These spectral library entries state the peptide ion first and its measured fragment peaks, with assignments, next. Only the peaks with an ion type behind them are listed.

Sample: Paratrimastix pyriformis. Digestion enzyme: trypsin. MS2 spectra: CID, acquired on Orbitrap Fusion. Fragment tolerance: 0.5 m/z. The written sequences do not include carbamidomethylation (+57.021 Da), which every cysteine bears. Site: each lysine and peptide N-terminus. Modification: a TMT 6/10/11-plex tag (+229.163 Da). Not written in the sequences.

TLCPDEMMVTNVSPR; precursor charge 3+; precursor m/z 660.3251
- [272.19,17%] (y2)
- [342.19,3%] (y3-17)
- [359.21,37%] (y3)
- [360.15,5%] (y3 isotope)
- [452.40,2%] (y8^2)
- [458.31,11%] (y4)
- [473.25,12%] (b6^2)
- [538.79,21%] (b7^2)
- [572.30,12%] (y5)
- [573.45,2%] (y5 isotope)
- [604.25,46%] (b8^2 or b3)
- [639.99,3%] (y11^2)
- [673.23,23%] (y6)
- [695.32,9%] (b10-18^2)
- [704.41,22%] (b10^2)
- [772.41,15%] (y7)
- [773.53,2%] (y7 isotope)
- [801.92,3%] (b12-18^2)
- [810.95,100%] (b12^2)
- [854.55,50%] (b13^2)
- [903.59,6%] (y8)
- [904.78,1%] (y8 isotope)
- [945.50,11%] (b6)
- [946.57,2%] (b6 isotope)
- [1076.62,13%] (b7)
- [1077.75,2%] (b7 isotope)
- [1207.65,6%] (b8)
- [1208.70,1%] (b8 isotope)
- [1306.70,3%] (b9)
Est. probability: 0.99

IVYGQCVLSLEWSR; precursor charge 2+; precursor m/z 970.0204
- [315.29,23%] (a1)
- [343.36,39%] (b1)
- [414.23,14%] (a2)
- [442.29,42%] (b2)
- [448.25,30%] (y3)
- [577.33,17%] (y4)
- [605.25,46%] (b3)
- [662.48,10%] (b4)
- [690.37,10%] (y5)
- [762.54,8%] (a5)
- [790.38,23%] (b5)
- [791.42,14%] (b5 isotope)
- [872.41,7%] (y7-18)
- [890.31,30%] (y7)
- [950.41,33%] (b6)
- [951.40,8%] (b6 isotope)
- [961.25,43%] (p-18^2)
- [989.49,6%] (y8)
- [1049.73,30%] (b7)
- [1149.71,38%] (y9)
- [1162.73,26%] (b8)
- [1231.70,7%] (b9-18)
- [1249.86,31%] (b9)
- [1277.70,16%] (y10)
- [1334.74,63%] (y11)
- [1335.88,18%] (y11 isotope)
- [1344.83,14%] (b10-18)
- [1362.85,8%] (b10)
- [1491.87,42%] (b11)
- [1497.80,100%] (y12)
- [1596.88,84%] (y13)
- [1597.74,12%] (y13 isotope)
- [1764.89,8%] (b13)
Est. probability: 0.99

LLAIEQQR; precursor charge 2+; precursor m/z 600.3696
- [175.21,6%] (y1)
- [303.26,3%] (y2)
- [315.35,20%] (a1)
- [343.37,50%] (b1)
- [413.28,8%] (y3-18)
- [428.32,5%] (a2)
- [431.29,56%] (y3)
- [456.33,41%] (b2)
- [457.47,3%] (b2 isotope)
- [499.31,5%] (a3)
- [527.40,56%] (b3)
- [528.41,4%] (b3 isotope)
- [560.30,15%] (y4)
- [591.61,33%] (p-18^2)
- [640.44,57%] (b4)
- [641.43,3%] (b4 isotope)
- [673.36,25%] (y5)
- [744.48,59%] (y6)
- [769.47,88%] (b5)
- [770.66,8%] (b5 isotope)
- [857.58,100%] (y7)
- [897.54,26%] (b6)
- [898.73,2%] (b6 isotope)
- [1025.62,17%] (b7)
- [1026.48,3%] (b7 isotope)
Est. probability: 0.99

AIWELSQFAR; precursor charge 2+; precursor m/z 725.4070
- [229.21,5%] (y2-17)
- [273.34,19%] (a1)
- [301.34,52%] (b1)
- [376.23,14%] (y3-17)
- [386.30,19%] (a2)
- [393.27,4%] (y3)
- [414.28,49%] (b2)
- [504.21,4%] (y4-17)
- [521.43,7%] (y4)
- [591.32,4%] (y5-17)
- [600.32,51%] (b3)
- [608.24,21%] (y5)
- [609.20,9%] (y5 isotope)
- [701.32,21%] (a4)
- [716.53,67%] (p-18^2)
- [721.36,11%] (y6)
- [729.40,23%] (b4)
- [832.58,4%] (y7-18)
- [842.55,39%] (b5)
- [850.50,39%] (y7)
- [929.54,20%] (b6)
- [1036.71,100%] (y8)
- [1039.51,10%] (b7-18)
- [1057.57,24%] (b7)
- [1131.58,4%] (y9-18)
- [1149.68,58%] (y9)
- [1150.78,9%] (y9 isotope)
- [1204.70,17%] (b8)
- [1275.90,20%] (b9)
Est. probability: 0.99